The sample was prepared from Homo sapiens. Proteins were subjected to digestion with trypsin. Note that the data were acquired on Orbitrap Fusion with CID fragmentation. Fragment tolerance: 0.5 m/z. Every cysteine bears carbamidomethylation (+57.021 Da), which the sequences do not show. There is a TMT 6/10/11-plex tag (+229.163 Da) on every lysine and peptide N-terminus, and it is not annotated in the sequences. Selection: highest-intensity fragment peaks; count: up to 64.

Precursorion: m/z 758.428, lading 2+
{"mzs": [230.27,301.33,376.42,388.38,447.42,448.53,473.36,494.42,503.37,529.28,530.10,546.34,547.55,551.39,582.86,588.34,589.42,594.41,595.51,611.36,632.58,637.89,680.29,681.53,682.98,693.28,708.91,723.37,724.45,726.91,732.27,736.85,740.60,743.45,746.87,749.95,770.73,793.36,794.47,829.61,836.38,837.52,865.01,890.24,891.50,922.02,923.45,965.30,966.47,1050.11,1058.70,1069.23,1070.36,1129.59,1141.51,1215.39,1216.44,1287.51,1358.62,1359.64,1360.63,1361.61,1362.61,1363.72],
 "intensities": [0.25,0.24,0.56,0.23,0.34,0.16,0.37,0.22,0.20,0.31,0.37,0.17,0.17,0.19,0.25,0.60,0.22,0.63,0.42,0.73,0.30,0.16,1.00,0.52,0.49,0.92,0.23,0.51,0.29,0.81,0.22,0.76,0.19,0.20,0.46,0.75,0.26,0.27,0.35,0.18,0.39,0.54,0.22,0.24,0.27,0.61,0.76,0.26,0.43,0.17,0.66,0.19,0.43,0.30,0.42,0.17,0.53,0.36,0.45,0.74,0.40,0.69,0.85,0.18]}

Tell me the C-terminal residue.
Lysine, symbol K.

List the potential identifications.
ASYELEFAK (very high, 99%)

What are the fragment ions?
376.42 y1 +K
447.42 y2 +A
594.41 y3 +F
723.37 y4 +E
836.38 y5 +L
965.30 y6 +E
1215.39 y8 +SY
301.33 b1 +A
388.38 b2 +S
551.39 b3 +Y
680.29 b4 +E
793.36 b5 +L
724.45 y4 M+1

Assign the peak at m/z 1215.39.
The m/z 1215.39 peak is y8, meaning the last 8 residues (SYELEFAK), charge 1+.